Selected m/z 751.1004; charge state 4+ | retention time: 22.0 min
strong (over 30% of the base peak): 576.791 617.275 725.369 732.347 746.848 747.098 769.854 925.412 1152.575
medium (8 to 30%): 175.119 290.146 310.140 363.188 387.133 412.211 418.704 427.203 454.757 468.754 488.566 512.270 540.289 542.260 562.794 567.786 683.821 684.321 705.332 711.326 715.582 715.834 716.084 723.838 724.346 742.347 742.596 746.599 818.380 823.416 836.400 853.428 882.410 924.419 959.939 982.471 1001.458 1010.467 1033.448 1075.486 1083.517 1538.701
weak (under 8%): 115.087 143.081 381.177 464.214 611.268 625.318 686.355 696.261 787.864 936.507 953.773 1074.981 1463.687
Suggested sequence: AASQATRHLSEPC(cam)EPPDATEQGQLHDR
Confidence in the match: high
PTMs: carbamidomethylation on C13 | Elemental formula: C122H193N41O46S | Mass error: -0.6 ppm | Explained intensity: 94% | Bonds covered: 19 of 26 | Observed mass: 3000.372 Da | Order taken from the database: S3-R7, P16-D17, G22-Q23
Annotated peaks: 115.087 (a2+), 143.081 (b2+), 175.119 (y1+), 290.146 (y2+), 310.140 (int. PPD), 363.188 (y6++), 381.177 (int. PPDA), 387.133 (int. EPC(cam)), 412.211 (b8++), 418.704 (y7-NH3++), 427.203 (y3+), 468.754 (b9++), 488.566 (y13+++), 512.270 (b10++), 540.289 (y4+), 542.260 (y9++), 567.786 (b11-H2O++), 576.791 (b11++), 611.268 (int. PPDATE), 617.275 (y16+++), 625.318 (b12++), 683.821 (y12++), 684.321 (y12++ iso1), 686.355 (b7+), 696.261 (int. PC(cam)EPPD), 705.332 (b13++), 715.582 (y25++++), 715.834 (y25++++ iso1), 716.084 (y25++++ iso2), 723.838 (y13-NH3++), 724.346 (y13-NH3++ iso1), 725.369 (y6+), 732.347 (y13++), 746.599 (prec-H2O++++), 746.848 (prec-NH3++++), 747.098 (prec-NH3++++ iso1), 769.854 (b14++), 787.864 (y14-H2O++), 818.380 (b15++), 823.416 (b8+), 836.400 (y7-NH3+), 853.428 (y7+), 924.419 (b17++), 925.412 (y16++), 936.507 (b9+), 953.773 (y25+++), 959.939 (b18++), 982.471 (y8+), 1001.458 (b19-H2O++), 1010.467 (b19++), 1033.448 (y18++), 1074.981 (b20++), 1075.486 (b20++ iso1), 1083.517 (y9+), 1152.575 (b11+), 1463.687 (y13+), 1538.701 (b14+)

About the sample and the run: Recorded for this sample: run type: standard. Tandem mass spectra were obtained by HCD. Material: synthetic peptides.